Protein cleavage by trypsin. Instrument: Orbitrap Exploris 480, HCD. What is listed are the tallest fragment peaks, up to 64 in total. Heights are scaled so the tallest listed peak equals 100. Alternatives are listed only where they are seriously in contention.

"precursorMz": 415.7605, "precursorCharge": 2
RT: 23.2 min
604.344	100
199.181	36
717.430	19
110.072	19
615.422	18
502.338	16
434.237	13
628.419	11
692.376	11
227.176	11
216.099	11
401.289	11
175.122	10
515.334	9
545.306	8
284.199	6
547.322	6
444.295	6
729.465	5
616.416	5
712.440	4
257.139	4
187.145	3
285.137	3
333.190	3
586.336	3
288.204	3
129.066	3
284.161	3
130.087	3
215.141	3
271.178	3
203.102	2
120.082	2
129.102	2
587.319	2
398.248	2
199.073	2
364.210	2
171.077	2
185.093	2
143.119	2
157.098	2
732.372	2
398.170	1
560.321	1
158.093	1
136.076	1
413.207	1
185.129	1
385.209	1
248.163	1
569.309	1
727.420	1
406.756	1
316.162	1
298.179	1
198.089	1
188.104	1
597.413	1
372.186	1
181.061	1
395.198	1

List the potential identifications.
TNLTLLR
Match probability: 99%
Not ruled out: none found

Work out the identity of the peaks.
158.093 y1-17; 175.122 y1; 188.104 a2; 198.089 b2-18; 199.073 b2-17; 216.099 b2; 271.178 y2-17; 288.204 y2; 401.289 y3; 406.756 p-18^2+; 413.207 b4-17; 502.338 y4; 597.413 y5-18; 615.422 y5; 712.440 y6-17; 729.465 y6
Looks chimeric with: LLGLTGTR, charge 2, m/z 415.76; its peaks: 227.176 b2; 284.199 b3; 333.190 y3; 434.237 y4; 547.322 y5; 604.344 y6; 717.430 y7